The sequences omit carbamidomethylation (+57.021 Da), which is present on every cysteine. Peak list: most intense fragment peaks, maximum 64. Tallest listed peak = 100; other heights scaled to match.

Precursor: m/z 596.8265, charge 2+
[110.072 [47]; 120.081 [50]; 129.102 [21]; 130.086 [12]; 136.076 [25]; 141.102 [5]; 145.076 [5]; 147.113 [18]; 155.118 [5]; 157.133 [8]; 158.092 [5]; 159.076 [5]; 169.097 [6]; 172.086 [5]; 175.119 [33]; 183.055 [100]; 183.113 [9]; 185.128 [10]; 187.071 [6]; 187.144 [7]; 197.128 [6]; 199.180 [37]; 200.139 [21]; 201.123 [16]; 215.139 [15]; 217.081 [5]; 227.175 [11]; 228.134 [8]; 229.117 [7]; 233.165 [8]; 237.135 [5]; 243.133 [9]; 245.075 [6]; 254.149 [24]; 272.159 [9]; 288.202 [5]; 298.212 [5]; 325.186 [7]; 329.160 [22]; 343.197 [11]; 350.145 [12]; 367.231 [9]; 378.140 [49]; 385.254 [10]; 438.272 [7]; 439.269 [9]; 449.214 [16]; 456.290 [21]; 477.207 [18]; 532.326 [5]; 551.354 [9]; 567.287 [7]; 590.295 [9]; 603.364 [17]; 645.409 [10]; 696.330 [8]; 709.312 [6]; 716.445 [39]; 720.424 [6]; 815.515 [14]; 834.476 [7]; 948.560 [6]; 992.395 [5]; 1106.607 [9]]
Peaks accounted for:
ion	m/z
Imm-H	110.07
Imm-F	120.08
y1-NH3	158.09
y1	175.12
y2	288.20
a3	350.15
b3	378.14
y4-NH3	439.27
a4	449.21
y4	456.29
b4	477.21
b5	590.30
y5	603.36
y6	716.45
y7	815.52
Leading candidate: (-17.03)-QEHVLFPAIR
Assignment confidence: 50%
Competing matches: (-17.03)-QEHVIFPALR 50%
The sequence fits with Ile and with Leu.

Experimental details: Organisms in this study: Spodoptera frugiperda and Trichoplusia ni. Sample conditions: strain: Sf21; material: cells; extract: tryptic peptides, high pH reversed-phase prefractionated; method: MaxQuant Andromeda peak list, HCD FTMS. The digesting enzyme was trypsin. Peaks come from MaxQuant's processed lists, in which most multiply charged fragments are given as 1+.